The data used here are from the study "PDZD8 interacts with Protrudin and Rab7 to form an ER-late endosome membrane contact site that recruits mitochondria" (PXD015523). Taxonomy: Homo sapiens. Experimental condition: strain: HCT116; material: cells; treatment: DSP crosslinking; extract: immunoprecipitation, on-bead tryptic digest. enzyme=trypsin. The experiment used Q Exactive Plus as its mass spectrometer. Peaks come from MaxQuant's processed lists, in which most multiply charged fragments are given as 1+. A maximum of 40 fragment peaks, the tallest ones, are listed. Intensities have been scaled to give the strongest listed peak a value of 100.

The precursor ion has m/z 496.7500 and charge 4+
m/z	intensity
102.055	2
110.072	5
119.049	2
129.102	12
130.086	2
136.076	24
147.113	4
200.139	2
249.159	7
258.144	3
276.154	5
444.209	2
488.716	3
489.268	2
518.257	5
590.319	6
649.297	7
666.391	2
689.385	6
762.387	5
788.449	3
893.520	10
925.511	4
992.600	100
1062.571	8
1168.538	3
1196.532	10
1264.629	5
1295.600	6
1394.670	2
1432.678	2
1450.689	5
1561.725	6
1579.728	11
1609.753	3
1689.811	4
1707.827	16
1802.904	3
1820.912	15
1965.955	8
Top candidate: YLKEGESDHHVVTNVEK (99%)
Mods: none; Elemental formula: C86H134N24O30; Bond coverage: 14 of 16; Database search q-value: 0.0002; Source protein: PDZ domain-containing protein 8 (PDZD8, Q8NEN9); Position in protein: 795-811; Species: Homo sapiens; Stretches of unproven order: G5-E6, S7-D8
Marked peaks:
y(1): 147.113
y(2): 276.154
y(4): 489.268
y(5): 590.319
y(6): 689.385
y(7): 788.449
y(8): 925.511
y(9): 1062.571
y(11): 1264.629
y(13): 1450.689
y(14): 1579.728
y(15): 1707.827
y(16): 1820.912
b(10): 1196.532
b(11): 1295.600
b(12): 1394.670
b(14): 1609.753
y(1)-H2O: 129.102
y(1)-NH3: 130.086
y(2)-H2O: 258.144
y(13)-H2O: 1432.678
y(14)-H2O: 1561.725
y(15)-H2O: 1689.811
y(16)-H2O: 1802.904
a(2): 249.159
a(10): 1168.538
internal KEGE: 444.209
imm(E): 102.055
imm(H): 110.072
imm(Y): 136.076